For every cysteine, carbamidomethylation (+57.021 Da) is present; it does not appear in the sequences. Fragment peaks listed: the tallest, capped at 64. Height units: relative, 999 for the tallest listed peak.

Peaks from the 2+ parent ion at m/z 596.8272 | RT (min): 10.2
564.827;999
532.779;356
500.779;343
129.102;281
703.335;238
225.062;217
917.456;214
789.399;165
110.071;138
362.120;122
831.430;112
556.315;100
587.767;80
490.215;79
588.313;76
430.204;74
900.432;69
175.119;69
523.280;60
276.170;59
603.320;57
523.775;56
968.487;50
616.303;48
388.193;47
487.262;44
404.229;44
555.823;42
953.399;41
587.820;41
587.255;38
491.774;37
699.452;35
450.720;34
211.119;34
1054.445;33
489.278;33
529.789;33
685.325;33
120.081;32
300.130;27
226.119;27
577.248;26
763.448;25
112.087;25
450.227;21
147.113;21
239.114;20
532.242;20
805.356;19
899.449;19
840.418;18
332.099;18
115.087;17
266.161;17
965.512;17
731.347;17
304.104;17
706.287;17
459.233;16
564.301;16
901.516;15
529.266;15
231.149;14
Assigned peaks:
147.113,y1
763.448,y6
965.512,y8
430.204,b4
577.248,b5
523.775,b9++
129.102,y1-H2O
699.452,y6-CH4SO
901.516,y8-CH4SO
211.119,b2-NH3
564.827,precursor-CH4SO++
587.820,precursor-H2O++
588.313,precursor-NH3++
112.087,immonium R-NH3
Sequence: ARSDM[Oxidation]LLSRK
P(correct): 0.90
Molecular formula: C48H89N17O16S; Precursor error: +0.4 ppm; Share of listed intensity explained: 34%; Bonds covered: 4 of 9; Protein match: Protein NipSnap homolog 2 (NIPSNAP2, O75323); Protein's organism: Homo sapiens; Observed mass: 1191.640 Da; Residues whose order the peaks leave open: A1-R2, S3-D4, L6-R9

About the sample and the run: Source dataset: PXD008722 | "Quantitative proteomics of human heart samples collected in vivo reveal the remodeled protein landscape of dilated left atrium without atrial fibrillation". Sample: Homo sapiens. Sample conditions: material: right atrium biopsy; clinical group: mitral valve regurgitation; fraction: 2. Digestion: trypsin. Mass spectrometer Q Exactive, fragmentation HCD.